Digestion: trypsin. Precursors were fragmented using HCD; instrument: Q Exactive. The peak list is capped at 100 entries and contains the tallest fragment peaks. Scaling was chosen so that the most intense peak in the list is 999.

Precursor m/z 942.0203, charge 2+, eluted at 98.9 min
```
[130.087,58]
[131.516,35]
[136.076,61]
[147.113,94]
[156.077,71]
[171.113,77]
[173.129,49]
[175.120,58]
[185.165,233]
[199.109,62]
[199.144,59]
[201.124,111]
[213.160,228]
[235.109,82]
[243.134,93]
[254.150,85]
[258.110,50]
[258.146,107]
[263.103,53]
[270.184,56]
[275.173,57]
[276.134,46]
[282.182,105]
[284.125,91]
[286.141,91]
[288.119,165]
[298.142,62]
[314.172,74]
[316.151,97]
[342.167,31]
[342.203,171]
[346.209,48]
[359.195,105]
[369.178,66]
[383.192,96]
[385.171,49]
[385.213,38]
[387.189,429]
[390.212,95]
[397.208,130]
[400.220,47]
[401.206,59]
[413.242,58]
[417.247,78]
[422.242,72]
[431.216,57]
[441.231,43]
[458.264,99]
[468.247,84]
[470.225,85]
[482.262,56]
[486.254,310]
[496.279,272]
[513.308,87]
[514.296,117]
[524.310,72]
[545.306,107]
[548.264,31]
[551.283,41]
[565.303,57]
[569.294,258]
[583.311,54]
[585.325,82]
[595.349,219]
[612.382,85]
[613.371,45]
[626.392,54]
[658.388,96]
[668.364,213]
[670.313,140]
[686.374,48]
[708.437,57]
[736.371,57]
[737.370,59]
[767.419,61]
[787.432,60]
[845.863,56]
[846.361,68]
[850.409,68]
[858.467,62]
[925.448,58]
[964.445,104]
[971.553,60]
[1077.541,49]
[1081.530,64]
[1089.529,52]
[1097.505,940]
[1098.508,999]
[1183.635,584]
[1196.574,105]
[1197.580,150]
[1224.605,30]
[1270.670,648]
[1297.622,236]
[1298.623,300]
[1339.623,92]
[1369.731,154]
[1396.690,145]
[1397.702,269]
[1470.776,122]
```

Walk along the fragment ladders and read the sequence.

With a charge of 2+, the precursor at m/z 942.0203 amounts to 1882.026 Da as a neutral molecule.

The y series is read from the C-terminus and starts from water plus a proton (19.018):
y1 147.113: +128.095 = K
y2 275.173: +128.060 = Q
y3 346.209: +71.036 = A
y4 417.247: +71.038 = A
y5 545.306: +128.059 = Q
y6 658.388: +113.082 = L/I
y7 787.432: +129.044 = E
y8 858.467: +71.035 = A
y9 971.553: +113.086 = L/I
y11 1183.635: +212.082 = a gap that fits D + P (order open)
y12 1270.670: +87.035 = S
y13 1369.731: +99.061 = V
y14 1470.776: +101.045 = T
Step from the last y ion to MH+: 412.26 = an open gap

b ions, from the N-terminus, starting at a proton (1.007):
b2 213.160: +212.153 = a gap that fits L/I + V (order open)
b3 342.203: +129.043 = E
b4 413.242: +71.039 = A

Putting the steps together: [212.153 Da]EATVS[212.082 Da]LAELQAAQK. This is not a full sequence. Leu and Ile weigh the same, so both are written L.

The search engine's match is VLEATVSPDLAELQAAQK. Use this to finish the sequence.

212.153 = VL (calculated 212.152)
212.082 = PD (calculated 212.080)
Its calculated mass is 1882.005 Da, and the precursor gives 1882.026.

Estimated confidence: high, 99%
Marked peaks:
147.113: y_1
275.173: y_2
346.209: y_3
417.247: y_4
545.306: y_5
658.388: y_6
787.432: y_7
858.467: y_8
971.553: y_9
1183.635: y_11
1270.670: y_12
1369.731: y_13
1470.776: y_14
213.160: b_2
342.203: b_3
413.242: b_4
130.087: y_1-NH3
258.146: y_2-NH3
400.220: y_4-NH3
583.311: y_11-H2O++
496.279: b_5-H2O
595.349: b_6-H2O
185.165: a_2
314.172: int LEA
359.195: int ATVS
397.208: int PDLA
401.206: int EATV